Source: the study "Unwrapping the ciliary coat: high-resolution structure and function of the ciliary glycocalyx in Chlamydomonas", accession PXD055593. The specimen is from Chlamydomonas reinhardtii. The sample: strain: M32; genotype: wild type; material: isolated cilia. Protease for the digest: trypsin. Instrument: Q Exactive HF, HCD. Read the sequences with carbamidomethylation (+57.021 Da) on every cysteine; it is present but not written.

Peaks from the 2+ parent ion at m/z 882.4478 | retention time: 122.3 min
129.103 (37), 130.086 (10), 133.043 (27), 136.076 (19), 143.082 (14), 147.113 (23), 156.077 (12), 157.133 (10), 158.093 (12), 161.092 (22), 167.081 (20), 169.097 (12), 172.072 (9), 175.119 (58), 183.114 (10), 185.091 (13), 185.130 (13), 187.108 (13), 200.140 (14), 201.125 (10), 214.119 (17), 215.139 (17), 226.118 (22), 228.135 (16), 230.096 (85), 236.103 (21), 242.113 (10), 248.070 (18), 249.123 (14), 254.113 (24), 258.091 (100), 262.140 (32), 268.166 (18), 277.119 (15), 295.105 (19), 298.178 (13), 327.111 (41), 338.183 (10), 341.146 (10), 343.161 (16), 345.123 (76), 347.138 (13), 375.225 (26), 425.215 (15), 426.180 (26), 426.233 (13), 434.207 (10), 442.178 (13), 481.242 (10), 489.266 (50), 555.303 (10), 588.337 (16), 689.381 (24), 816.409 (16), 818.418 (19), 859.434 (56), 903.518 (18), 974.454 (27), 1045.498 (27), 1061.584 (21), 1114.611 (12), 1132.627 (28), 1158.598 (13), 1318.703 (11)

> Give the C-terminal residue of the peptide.
Lysine (K).

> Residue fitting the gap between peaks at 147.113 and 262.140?
A residue mass of 115.027, that of aspartate (D), matches the observed gap of 115.027.

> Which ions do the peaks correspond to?
y1 = 147.113 | y2 = 262.140 | y3 = 375.225 | y4 = 489.266 | y5 = 588.337 | y6 = 689.381 | y8 = 903.518 | y10 = 1061.584 | y11 = 1132.627 | y13 = 1318.703 | y1-18 = 129.103 | y1-17 = 130.086 | y11-18 = 1114.611 | a2 = 161.092 | int. VAG = 228.135 | int. SPC-18 = 327.111 | int. NLD = 343.161 | int. SPC = 345.123 | int. CSV = 347.138 | immonium C(cam) = 133.043

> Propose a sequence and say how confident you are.
TSPCSVAGTTLTVNLDK
P(correct): 0.99